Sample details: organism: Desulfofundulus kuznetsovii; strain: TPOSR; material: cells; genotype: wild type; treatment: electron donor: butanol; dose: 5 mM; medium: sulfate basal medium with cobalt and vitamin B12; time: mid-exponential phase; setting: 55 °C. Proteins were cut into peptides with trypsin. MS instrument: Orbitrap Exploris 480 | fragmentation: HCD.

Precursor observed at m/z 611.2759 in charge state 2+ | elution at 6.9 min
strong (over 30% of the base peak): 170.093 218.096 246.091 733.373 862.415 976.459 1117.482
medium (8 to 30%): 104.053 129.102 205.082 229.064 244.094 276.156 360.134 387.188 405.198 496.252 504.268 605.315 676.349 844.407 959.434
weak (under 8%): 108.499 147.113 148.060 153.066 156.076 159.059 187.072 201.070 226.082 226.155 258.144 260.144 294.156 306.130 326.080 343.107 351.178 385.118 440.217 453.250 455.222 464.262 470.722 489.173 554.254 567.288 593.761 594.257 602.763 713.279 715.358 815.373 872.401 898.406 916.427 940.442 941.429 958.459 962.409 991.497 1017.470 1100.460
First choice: NMNEGATVEEK
Posterior probability: 0.99
Close rivals: none
Modified residues: none
Formula: C48H80N14O21S
Calculated mass: 1220.5343 Da
Matched intensity: 68%
Observed mass: 1220.537 Da
Residues the ladder does not order: none
What each peak is:
- 104.053: imm M
- 129.102: y1-H2O
- 147.113: y1
- 187.072: EG internal
- 218.096: a2
- 226.082: NE-H2O internal
- 229.064: b2-NH3
- 244.094: NE internal
- 246.091: b2
- 258.144: y2-H2O
- 276.156: y2
- 294.156: y5-H2O++
- 343.107: b3-NH3
- 360.134: b3
- 387.188: y3-H2O
- 405.198: y3
- 489.173: b4
- 504.268: y4
- 554.254: y10++
- 602.763: precursor-NH3++
- 605.315: y5
- 676.349: y6
- 715.358: y7-H2O
- 733.373: y7
- 844.407: y8-H2O
- 862.415: y8
- 959.434: y9-NH3
- 976.459: y9